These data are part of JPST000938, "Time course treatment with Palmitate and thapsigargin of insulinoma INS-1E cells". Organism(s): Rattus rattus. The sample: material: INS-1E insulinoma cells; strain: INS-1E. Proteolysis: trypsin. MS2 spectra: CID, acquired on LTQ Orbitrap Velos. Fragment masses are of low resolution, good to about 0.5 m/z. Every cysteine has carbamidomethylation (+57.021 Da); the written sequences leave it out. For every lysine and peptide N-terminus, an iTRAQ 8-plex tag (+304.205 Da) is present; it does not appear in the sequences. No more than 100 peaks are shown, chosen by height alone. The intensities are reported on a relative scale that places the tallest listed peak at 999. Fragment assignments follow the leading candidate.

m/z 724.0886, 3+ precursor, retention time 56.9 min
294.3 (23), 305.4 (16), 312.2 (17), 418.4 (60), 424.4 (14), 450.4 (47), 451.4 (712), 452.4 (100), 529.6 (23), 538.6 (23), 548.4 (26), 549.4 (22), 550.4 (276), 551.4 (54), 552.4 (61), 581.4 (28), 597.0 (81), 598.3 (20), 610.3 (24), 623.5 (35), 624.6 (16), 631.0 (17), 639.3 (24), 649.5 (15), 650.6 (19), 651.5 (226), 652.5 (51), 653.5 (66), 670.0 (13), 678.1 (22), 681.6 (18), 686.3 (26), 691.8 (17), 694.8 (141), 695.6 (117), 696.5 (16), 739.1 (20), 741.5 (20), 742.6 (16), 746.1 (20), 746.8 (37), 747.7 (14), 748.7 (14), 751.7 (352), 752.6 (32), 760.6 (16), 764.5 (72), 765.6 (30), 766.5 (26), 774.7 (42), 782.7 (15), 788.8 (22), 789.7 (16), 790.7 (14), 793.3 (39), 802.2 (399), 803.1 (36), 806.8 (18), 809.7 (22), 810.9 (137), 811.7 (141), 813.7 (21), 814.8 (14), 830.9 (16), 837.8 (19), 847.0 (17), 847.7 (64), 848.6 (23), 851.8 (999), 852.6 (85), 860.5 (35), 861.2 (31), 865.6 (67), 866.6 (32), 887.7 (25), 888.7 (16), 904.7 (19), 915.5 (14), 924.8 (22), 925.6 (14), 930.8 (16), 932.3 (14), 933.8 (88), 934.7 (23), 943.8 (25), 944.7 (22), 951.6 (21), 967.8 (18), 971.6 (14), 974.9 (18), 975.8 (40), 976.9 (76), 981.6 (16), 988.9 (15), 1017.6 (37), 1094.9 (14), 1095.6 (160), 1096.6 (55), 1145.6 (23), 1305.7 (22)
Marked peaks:
ion	m/z
y1	451.4
y2	550.4
y3	651.5
y4	764.5
y5	865.6
y7^2+	538.6
b1	418.4
b2	581.4
b7	1095.6
b7^2+	548.4
b8^2+	597.0
b12^2+	810.9
b13^2+	860.5
y5-18	847.7
b12-18^2+	802.2
b13-18^2+	851.8
b11-18^2+ or b4	751.7
y1 13C	452.4
y2 13C	551.4
y3 13C	652.5
y4 13C	765.6
b7 13C	1096.6
Putative IDs:
- IYIGDDNPLTLTVK, very high, 99%
Molecular formula: C85[13C]14H164N22[15N]2O29 | Monoisotopic mass: 2169.2506 Da | Precursor error: -3.1 ppm | Matched intensity: 64% | Bond coverage: 9 of 13 | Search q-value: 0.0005 | From protein: Integrin subunit alpha V (Itgav, F1LZX9) | Protein positions: 647-660 | Precursor neutral mass: 2169.244 Da